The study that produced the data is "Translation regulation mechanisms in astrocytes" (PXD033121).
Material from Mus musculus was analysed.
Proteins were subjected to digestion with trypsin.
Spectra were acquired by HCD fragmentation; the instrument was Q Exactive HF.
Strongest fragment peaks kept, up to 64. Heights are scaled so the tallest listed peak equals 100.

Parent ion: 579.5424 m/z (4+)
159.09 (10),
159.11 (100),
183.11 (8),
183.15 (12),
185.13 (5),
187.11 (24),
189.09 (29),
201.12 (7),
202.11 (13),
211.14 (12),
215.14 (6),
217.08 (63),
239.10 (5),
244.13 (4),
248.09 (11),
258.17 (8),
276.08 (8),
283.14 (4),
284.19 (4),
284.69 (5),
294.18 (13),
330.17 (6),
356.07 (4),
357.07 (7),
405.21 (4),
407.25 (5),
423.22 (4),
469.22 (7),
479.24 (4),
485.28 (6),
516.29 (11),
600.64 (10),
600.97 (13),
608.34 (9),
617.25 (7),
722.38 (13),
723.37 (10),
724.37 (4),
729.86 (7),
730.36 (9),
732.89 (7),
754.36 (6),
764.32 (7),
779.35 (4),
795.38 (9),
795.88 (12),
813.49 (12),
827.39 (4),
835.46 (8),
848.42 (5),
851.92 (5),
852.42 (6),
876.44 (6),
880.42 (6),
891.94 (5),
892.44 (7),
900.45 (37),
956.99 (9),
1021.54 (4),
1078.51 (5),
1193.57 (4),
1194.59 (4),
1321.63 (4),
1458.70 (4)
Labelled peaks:
  294.18 y2+ +FK
  423.22 y3+ +E
  608.34 y5+ +GK
  722.38 y6+ +N
  835.46 y7+ +L
  1021.54 y8+ +W
  1321.63 y10+ +QD(cam)
  1458.70 y11+ +H
  729.86 y11++
  795.38 y12++ +M
  851.92 y13++ +I
  900.45 y14++ +P
  600.64 y14+++
  956.99 y15++ +L
  187.11 b2+ +SV
  405.21 y3-H2O+
  891.94 y14-NH3++
  159.11 a2+
  183.15 internal LP-CO
  189.09 internal SE-CO
  211.14 internal LP
  217.08 internal SE
  330.17 internal SEL
  479.24 internal PIMH
  779.35 internal PIMHQD(cam)
  159.09 immonium W
  600.97 y14+++ isotope
  730.36 y11++ isotope
  795.88 y12++ isotope
  852.42 y13++ isotope
  892.44 y14-NH3++ isotope
Best hit: SVSELPIMHQD(cam)WLNGKEFK (0.50) / SVSELPIMH(cam)QDWLNGKEFK (0.20)